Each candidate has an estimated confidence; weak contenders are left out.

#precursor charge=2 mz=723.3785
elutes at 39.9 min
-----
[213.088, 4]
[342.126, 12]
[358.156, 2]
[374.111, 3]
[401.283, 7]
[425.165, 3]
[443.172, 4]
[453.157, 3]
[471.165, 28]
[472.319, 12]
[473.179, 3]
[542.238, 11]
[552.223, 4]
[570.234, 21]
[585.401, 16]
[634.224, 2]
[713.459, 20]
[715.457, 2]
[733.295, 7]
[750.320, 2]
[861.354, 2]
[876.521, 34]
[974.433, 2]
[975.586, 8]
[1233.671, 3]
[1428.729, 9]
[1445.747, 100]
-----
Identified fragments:
401.283,y3
472.319,y4
585.401,y5
713.459,y6
876.521,y7
975.586,y8
1233.671,y10
342.126,b3
471.165,b4
570.234,b5
733.295,b6
861.354,b7
974.433,b8
453.157,b4-H2O
552.223,b5-H2O
443.172,a4
542.238,a5
1445.747,precursor
358.156,internal-EEV
473.179,internal-DEEV
ID: PDEEVYQLALLR, probability 0.99
Modifications: none | Calculated mass: 1444.7562 Da | Precursor error: -9.5 ppm | Matched intensity: 93% | Bonds covered: 8 of 11 | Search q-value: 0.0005 | From protein: Laccase BP76 (A0A0S3AND7)

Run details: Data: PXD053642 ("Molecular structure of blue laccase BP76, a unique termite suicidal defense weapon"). Source species: Neocapritermes taracua. Sample details: material: purified blue laccase BP76 protein; extract: LysC and trypsin digest. Proteolysis was carried out with trypsin. Acquisition instrument: timsTOF SCP.